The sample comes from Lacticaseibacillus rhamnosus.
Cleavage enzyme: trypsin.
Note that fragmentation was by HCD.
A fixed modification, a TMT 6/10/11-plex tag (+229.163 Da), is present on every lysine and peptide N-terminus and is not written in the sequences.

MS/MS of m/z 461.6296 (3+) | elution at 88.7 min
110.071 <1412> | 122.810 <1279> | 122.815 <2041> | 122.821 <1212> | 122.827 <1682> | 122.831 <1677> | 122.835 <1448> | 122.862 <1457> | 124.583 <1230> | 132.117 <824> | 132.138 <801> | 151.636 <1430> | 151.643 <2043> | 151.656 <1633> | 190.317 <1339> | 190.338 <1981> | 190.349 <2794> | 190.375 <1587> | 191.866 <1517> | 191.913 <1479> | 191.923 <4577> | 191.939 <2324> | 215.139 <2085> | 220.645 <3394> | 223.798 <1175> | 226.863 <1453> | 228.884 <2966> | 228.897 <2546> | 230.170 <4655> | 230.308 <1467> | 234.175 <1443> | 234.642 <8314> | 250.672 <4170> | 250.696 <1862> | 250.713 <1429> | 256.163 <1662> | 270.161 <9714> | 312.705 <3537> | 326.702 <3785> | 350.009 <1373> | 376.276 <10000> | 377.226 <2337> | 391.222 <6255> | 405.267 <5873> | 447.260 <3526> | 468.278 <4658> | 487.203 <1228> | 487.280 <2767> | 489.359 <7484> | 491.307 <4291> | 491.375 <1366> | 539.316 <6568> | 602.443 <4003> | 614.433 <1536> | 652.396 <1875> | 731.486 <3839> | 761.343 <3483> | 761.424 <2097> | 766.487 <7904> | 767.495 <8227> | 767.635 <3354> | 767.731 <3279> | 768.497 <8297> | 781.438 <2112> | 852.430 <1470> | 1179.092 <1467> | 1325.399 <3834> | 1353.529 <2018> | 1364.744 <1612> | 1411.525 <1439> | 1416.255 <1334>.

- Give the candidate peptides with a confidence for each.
  THALELLK, very strong, 99%

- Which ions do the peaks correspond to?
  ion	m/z
Imm-H	110.07
whole tag	230.17
b2^2	234.64
b3^2	270.16
b4^2	326.70
y1	376.28
b5^2	391.22
b2	468.28
y2	489.36
b3	539.32
y3	602.44
b4	652.40
y4	731.49
b5	781.44

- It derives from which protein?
  Amino acid ABC transporter ATP-binding protein (CYJ91_06795, A0AAP8LWA1), residues 120 to 127 (other genes whose proteins hold it: 1).

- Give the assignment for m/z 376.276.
  Ion: y1. m/z: 376.276. Corresponds to the last residue (K), charge 1+.

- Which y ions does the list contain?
  y1, y2, y3 and y4.

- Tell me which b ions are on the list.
  b2, b3, b4 and b5.